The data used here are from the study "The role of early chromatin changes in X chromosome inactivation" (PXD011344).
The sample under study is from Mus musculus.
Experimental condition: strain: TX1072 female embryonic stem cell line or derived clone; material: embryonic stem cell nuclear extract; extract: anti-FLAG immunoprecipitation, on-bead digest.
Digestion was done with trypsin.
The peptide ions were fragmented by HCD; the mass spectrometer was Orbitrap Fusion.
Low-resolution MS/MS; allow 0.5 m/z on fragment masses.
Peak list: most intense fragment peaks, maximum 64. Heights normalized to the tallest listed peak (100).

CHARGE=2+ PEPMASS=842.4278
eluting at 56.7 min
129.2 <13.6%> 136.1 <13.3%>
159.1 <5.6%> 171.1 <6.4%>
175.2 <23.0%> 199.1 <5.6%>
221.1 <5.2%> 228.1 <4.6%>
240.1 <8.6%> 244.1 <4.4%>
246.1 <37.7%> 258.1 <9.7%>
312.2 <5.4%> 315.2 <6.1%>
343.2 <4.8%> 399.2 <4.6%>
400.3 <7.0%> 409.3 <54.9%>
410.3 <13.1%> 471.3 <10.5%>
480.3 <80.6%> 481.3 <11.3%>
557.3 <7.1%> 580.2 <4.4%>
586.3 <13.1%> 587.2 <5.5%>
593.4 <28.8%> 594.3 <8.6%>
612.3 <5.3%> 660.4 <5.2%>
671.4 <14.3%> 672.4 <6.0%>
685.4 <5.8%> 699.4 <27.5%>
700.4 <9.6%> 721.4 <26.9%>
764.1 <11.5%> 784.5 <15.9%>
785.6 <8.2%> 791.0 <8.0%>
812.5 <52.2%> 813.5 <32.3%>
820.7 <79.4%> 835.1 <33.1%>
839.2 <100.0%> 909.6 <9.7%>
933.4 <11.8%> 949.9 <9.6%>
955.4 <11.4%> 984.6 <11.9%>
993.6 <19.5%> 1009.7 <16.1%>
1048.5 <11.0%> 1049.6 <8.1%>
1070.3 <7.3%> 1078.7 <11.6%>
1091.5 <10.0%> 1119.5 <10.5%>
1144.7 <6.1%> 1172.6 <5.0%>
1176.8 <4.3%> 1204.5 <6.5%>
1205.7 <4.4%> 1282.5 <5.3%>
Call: VTNRDIIC(triox)QIAYAR
Reliability: strong
Close rivals: none close
Modified residues: trioxidation on C8 | Share of listed intensity explained: 49% | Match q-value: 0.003 | Protein: Large ribosomal subunit protein uL18 (Rpl5, P47962) | Organism: Mus musculus | Residues the ladder does not order: V1-N3
Matched peaks:
136.1 Imm-Y
175.2 y1
228.1 y2-H2O
246.1 y2
315.2 b3
409.3 y3
410.3 y3 13C
471.3 b4
480.3 y4
481.3 y4 13C
586.3 b5
587.2 b5 13C
593.4 y5
594.3 y5 13C
671.4 a6
685.4 y11^2+
699.4 b6
700.4 b6 13C
721.4 y6
812.5 b7
813.5 b7 13C
1091.5 b9
1204.5 b10
1205.7 b10 13C